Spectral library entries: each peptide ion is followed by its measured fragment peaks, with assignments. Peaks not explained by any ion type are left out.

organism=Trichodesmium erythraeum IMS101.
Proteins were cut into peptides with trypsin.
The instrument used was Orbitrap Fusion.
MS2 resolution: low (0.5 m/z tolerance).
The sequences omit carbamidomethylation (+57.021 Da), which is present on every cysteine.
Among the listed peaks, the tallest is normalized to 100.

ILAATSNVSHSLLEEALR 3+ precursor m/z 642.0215
1. 157.1:13 y1-H2O
2. 175.0:25 y1
3. 199.1:100 a2
4. 227.1:46 b2
5. 298.1:13 b3
6. 359.2:17 y3
7. 488.2:16 y4
8. 525.2:11 y9-H2O(2+)
9. 577.8:13 y10(2+)
10. 617.3:16 y5
11. 627.2:21 y11(2+)
12. 684.9:12 y12(2+)
13. 728.3:21 y13(2+)
14. 730.3:44 y6
15. 731.2:10 y6 iso1
16. 769.3:14 y14-H2O(2+)
17. 778.3:35 y14(2+)
18. 813.8:23 y15(2+)
19. 843.4:32 y7
20. 844.4:14 y7 iso1
21. 849.3:52 y16(2+)
22. 906.3:10 y17(2+)
23. 930.4:74 y8
24. 931.4:23 y8 iso1
25. 1067.5:60 y9
26. 1068.4:28 y9 iso1
27. 1136.5:10 y10-H2O
28. 1154.5:88 y10
29. 1155.4:59 y10 iso1
30. 1253.5:17 y11
31. 1367.6:12 y12
32. 1454.7:10 y13
Reliability: 0.99

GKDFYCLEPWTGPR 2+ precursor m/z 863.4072
1. 136.0:32 Y immonium
2. 301.1:32 b3
3. 329.1:73 y3
4. 549.0:30 y9-H2O(2+)
5. 598.2:30 y5-H2O
6. 713.2:100 y6
7. 770.6:74 y12(2+)
8. 842.4:53 y7
9. 955.3:52 y8
10. 1115.5:51 y9
11. 1116.3:41 y9 iso1
12. 1278.4:50 y10
13. 1425.5:35 y11
Reliability: 0.99

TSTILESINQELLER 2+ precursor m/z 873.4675
1. 171.0:11 b2-H2O
2. 175.1:32 y1
3. 272.0:71 b3-H2O
4. 290.1:13 b3
5. 304.1:16 y2
6. 375.1:9 a4
7. 385.1:34 b4-H2O
8. 403.1:11 b4
9. 417.1:13 y3
10. 488.2:11 a5
11. 530.2:22 y4
12. 659.3:24 y5
13. 787.3:18 y6
14. 884.3:14 y7-NH3
15. 901.4:58 y7
16. 902.3:13 y7 iso1
17. 1014.5:25 y8
18. 1015.3:14 y8 iso1
19. 1084.4:10 y9-NH3
20. 1101.4:100 y9
21. 1212.5:18 y10-H2O
22. 1230.5:100 y10
23. 1231.5:63 y10 iso1
24. 1343.6:79 y11
25. 1344.6:56 y11 iso1
26. 1456.6:14 y12
Reliability: 0.99

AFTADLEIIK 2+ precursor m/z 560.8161
1. 129.1:7 y1-H2O
2. 147.0:23 y1
3. 191.1:100 a2
4. 201.0:8 b2-H2O
5. 219.0:34 b2
6. 260.2:22 y2
7. 302.1:14 b3-H2O
8. 320.1:13 b3
9. 373.1:30 y3 or b4-H2O
10. 484.2:7 y4-H2O
11. 502.2:27 y4
12. 615.3:33 y5
13. 616.3:9 y5 iso1
14. 730.3:71 y6
15. 731.3:24 y6 iso1
16. 801.4:46 y7
17. 802.3:20 y7 iso1
18. 843.3:7 b8-H2O
19. 902.4:70 y8
20. 903.4:31 y8 iso1
Reliability: 0.99

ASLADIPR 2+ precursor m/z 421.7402
1. 157.1:12 y1-H2O
2. 159.0:12 b2
3. 175.1:47 y1
4. 254.1:16 b3-H2O or y2-H2O
5. 272.1:29 b3 or y2
6. 385.1:77 y3
7. 500.2:42 y4
8. 501.2:18 y4 iso1
9. 571.2:100 y5
10. 684.3:29 y6
11. 685.3:12 y6 iso1
12. 771.3:25 y7
Reliability: 0.99